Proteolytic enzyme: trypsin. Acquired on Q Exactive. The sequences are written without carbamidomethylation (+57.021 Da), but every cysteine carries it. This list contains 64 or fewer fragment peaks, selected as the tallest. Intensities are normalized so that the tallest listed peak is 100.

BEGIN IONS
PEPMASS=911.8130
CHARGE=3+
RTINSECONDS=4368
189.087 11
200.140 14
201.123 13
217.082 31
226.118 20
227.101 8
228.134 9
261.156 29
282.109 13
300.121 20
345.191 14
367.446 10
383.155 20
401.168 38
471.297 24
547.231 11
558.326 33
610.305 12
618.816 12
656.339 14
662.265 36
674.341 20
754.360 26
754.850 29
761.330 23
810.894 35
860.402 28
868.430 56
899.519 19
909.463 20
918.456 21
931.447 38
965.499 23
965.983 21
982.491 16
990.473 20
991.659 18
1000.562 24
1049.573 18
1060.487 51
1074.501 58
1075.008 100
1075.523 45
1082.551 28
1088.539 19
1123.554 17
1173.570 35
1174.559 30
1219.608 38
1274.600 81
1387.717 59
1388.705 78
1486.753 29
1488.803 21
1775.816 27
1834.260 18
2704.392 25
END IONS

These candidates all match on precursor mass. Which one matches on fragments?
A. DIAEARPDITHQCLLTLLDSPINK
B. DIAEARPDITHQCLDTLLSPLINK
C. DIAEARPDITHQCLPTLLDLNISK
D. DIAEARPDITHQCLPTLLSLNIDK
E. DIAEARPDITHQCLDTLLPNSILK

A

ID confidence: very high
Ions assigned:
201.123,a2
261.156,y2
282.109,internal DSP-H2O
300.121,internal DSP
471.297,y4
558.326,y5
610.305,b11++
656.339,b6
674.341,b12++
754.360,b13++
810.894,b14++
868.430,b8
899.519,y8
909.463,b16-NH3++
965.499,b17-H2O++
965.983,b17-NH3++
1000.562,y9
1082.551,b10
1088.539,b19++
1123.554,b20-NH3++
1219.608,b11